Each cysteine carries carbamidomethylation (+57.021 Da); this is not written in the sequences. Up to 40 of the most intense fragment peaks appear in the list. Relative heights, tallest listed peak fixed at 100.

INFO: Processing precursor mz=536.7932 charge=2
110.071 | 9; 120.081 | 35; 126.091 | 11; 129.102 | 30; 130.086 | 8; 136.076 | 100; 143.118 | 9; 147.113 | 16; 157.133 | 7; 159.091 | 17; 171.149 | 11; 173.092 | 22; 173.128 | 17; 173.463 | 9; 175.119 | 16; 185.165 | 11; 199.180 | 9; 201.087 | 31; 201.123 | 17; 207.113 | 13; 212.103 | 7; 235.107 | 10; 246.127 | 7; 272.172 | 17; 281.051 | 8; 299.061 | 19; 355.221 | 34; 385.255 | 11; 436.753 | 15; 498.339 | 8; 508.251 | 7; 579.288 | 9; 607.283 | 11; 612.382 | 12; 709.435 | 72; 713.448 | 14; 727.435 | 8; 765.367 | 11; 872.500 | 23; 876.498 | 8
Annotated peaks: 175.119: y1 +R, 272.172: y2 +P, 385.255: y3 +L, 498.339: y4 +L, 612.382: y5 +N, 709.435: y6 +P, 355.221: y6(2+), 872.500: y7 +Y, 436.753: y7(2+), 201.087: b2 +AE, 173.092: a2, 212.103: internal PN, 136.076: imm Y
Proposed peptide: AEYPNLLPR
Est. probability: 99%
PTMs: none; Theoretical neutral mass: 1071.5713 Da; Precursor error: +0.5 ppm; Intensity explained: 52%; Stretches of unproven order: A1-E2

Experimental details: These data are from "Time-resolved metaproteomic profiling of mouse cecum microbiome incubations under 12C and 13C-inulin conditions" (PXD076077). The digesting enzyme was trypsin. Spectra from Orbitrap Fusion, fragmentation method HCD.